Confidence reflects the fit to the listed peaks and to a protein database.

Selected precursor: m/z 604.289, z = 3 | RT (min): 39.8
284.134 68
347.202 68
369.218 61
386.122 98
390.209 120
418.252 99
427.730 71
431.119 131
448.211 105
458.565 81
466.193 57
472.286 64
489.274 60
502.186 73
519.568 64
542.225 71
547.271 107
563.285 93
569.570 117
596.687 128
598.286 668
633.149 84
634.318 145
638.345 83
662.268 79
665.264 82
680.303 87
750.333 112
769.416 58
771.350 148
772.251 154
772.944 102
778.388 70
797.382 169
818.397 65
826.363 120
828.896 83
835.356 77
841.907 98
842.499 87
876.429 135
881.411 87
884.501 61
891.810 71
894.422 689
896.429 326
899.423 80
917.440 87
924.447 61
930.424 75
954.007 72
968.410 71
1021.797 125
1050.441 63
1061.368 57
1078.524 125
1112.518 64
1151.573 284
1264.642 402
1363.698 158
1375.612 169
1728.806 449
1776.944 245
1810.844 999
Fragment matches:
347.202: y3
634.318: y6
797.382: y7
894.422: y8
1151.573: y10
1264.642: y11
1363.698: y12
841.907: y15^2+
917.440: b8
876.429: y8-H2O
431.119: b4-NH3
899.423: b8-H2O
1375.612: b12-H2O
598.286: p-H2O^3+
Proposed peptides:
#1 QGDM(+15.99)VLEKPYSEATAR (0.99)
Mods: oxidation on M4; Share of listed intensity explained: 35%; Backbone bonds with an ion: 8 of 15; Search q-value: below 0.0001; Organism: Homo sapiens; Observed mass: 1809.845 Da

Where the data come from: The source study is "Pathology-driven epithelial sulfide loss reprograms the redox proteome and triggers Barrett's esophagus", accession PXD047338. Taxon: Homo sapiens. Experimental condition: material: esophageal biopsy. The protease used was trypsin. Mass spectrometer used: timsTOF Pro 2.